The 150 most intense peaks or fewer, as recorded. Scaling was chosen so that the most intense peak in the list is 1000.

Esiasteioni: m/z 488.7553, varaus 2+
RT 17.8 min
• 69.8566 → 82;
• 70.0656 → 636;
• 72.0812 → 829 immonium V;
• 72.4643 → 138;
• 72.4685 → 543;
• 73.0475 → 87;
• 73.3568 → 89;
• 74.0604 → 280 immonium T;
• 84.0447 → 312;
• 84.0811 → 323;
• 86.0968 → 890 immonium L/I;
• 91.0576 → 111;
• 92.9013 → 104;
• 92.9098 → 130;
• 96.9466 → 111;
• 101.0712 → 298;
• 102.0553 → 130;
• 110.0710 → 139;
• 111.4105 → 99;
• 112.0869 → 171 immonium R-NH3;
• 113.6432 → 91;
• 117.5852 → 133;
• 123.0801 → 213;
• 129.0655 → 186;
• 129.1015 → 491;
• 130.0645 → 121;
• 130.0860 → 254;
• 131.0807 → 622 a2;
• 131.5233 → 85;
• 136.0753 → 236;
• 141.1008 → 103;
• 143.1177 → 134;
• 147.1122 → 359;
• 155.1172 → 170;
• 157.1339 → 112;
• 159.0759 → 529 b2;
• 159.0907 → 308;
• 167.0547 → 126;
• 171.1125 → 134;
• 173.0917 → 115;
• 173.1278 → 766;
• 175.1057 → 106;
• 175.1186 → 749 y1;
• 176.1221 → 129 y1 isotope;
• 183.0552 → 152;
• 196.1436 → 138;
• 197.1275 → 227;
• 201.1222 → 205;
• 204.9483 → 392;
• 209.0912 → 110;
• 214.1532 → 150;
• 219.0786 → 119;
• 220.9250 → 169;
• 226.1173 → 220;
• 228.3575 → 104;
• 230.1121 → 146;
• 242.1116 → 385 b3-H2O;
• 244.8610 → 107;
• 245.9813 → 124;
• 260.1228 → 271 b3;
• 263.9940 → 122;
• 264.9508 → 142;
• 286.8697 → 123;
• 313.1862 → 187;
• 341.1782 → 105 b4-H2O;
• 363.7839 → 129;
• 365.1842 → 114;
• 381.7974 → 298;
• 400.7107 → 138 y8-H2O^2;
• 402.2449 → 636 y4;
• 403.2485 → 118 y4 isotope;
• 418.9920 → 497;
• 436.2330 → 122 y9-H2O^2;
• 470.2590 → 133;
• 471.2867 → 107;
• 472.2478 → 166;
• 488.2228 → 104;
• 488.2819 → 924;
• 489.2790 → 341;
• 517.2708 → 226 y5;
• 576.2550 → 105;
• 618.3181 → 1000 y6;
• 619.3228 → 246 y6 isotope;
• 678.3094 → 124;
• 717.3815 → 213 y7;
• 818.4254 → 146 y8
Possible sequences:
1. SATVTN(deam)GGLR (0.99)
Mods: deamidation on N6 | Theoretical neutral mass: 975.4985 Da | Error: -2.5 ppm | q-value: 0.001 | From protein: Metallo-beta-lactamase domain-containing protein (NITMOv2_4524, A0A0K2GIW5) | Measured neutral mass: 975.496 Da | Order taken from the database: S1-A2, G7-L9

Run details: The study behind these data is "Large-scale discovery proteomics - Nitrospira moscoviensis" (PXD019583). This one is from Nitrospira moscoviensis. Experimental condition: run type: fraction series; strain: M-1; genome: NZ_CP011801.1; material: cells; medium: NOB mineral salts medium with nitrite; setting: membrane bioreactor, steady state; extract: soluble protein fraction, high pH reversed-phase fractionated; fraction: high pH fraction 2. enzyme=trypsin. The instrument was Q Exactive.